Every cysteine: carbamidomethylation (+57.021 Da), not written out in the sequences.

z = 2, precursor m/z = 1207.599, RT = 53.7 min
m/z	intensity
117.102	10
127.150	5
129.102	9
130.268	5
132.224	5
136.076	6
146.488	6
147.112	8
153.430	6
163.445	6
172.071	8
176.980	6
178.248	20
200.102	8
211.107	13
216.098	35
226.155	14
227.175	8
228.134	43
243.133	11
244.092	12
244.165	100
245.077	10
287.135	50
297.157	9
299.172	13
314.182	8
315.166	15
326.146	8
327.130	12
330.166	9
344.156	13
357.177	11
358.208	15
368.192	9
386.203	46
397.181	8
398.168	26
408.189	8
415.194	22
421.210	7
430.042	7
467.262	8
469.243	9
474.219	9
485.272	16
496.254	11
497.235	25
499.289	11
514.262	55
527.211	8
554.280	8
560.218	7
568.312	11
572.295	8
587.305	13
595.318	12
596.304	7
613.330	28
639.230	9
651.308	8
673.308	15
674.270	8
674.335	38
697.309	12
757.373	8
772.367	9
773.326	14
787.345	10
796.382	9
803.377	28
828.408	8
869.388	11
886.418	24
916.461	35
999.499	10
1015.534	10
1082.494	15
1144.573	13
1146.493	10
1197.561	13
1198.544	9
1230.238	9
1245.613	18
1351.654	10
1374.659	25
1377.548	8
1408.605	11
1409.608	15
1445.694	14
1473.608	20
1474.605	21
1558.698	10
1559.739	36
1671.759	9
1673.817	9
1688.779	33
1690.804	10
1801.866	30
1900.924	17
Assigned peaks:
147.11: y1 +K
244.17: y2 +P
474.22: y4 +DD
587.31: y5 +I
674.34: y6 +S
803.38: y7 +E
916.46: y8 +L
1015.53: y9 +V
1144.57: y10 +E
1245.61: y11 +T
1374.66: y12 +E
1445.69: y13 +A
1559.74: y14 +N
1688.78: y15 +E
1801.87: y16 +I
1900.92: y17 +V
228.13: b2 +VQ
315.17: b3 +S
514.26: b5 +QA
613.33: b6 +V
129.10: y1-H2O
226.16: y2-H2O
1671.76: y15-NH3
211.11: b2-NH3
297.16: b3-H2O
496.25: b5-H2O
497.24: b5-NH3
595.32: b6-H2O
596.30: b6-NH3
200.10: int QA
216.10: int QS
243.13: int IE
244.09: int EN
287.14: int SQA
299.17: int QAV
326.15: int QSQ-H2O
330.17: int TEV
344.16: int QSQ
357.18: int IEN
386.20: int SQAV
415.19: int QSQA
Candidate: VQSQAVIENAETEVLESIDDPK - 90%; else VQSAQVIENAETEVLESIDDPK - 10%
Two adjacent residues could be the other way round.
Theoretical neutral mass: 2413.1860 Da | Order not fixed by the main ion series: V1-Q2, Q4-A5

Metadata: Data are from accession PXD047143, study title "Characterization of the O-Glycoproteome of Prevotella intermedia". Biological source: Prevotella intermedia ATCC 25611 = DSM 20706. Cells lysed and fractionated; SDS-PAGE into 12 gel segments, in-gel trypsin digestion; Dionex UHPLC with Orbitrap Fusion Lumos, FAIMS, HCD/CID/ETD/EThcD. Sample details: strain: ATCC 25611. Proteins were subjected to digestion with trypsin. Which instrument? Orbitrap Fusion Lumos.